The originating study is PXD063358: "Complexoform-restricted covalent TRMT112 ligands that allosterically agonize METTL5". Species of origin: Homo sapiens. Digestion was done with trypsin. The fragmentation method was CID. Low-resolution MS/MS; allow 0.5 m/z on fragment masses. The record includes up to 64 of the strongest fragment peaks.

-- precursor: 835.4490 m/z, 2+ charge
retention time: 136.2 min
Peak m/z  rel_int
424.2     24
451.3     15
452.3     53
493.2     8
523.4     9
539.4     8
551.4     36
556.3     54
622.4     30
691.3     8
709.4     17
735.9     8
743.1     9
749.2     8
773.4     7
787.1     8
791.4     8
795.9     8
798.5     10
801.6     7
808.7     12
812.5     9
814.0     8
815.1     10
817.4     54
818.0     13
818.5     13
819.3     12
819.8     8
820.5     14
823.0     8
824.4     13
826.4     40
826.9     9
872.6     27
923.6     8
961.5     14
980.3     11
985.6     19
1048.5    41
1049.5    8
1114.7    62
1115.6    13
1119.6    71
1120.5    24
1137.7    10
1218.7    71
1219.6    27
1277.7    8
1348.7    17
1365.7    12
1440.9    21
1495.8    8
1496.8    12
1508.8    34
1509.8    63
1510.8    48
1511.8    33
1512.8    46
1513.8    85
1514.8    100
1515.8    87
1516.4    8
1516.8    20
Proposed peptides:
1) [+304.2071]-FVASYLEYAFR, probability 99%
Bonds covered: 10 of 10
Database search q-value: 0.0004
Organism: Homo sapiens
Observed mass: 1668.883 Da
Stretches of unproven order: none
Peak annotations: [(556.3, "y4"), (798.5, "y6"), (961.5, "y7"), (1048.5, "y8"), (1119.6, "y9"), (1218.7, "y10"), (452.3, "b1"), (551.4, "b2"), (622.4, "b3"), (709.4, "b4"), (872.6, "b5"), (985.6, "b6"), (1114.7, "b7"), (1277.7, "b8"), (1348.7, "b9"), (1495.8, "b10"), (539.4, "y4-NH3"), (691.3, "b4-H2O"), (424.2, "a1"), (523.4, "a2"), (826.4, "precursor-H2O^2"), (1049.5, "y8+i"), (1115.6, "b7+i"), (1120.5, "y9+i"), (1219.6, "y10+i")]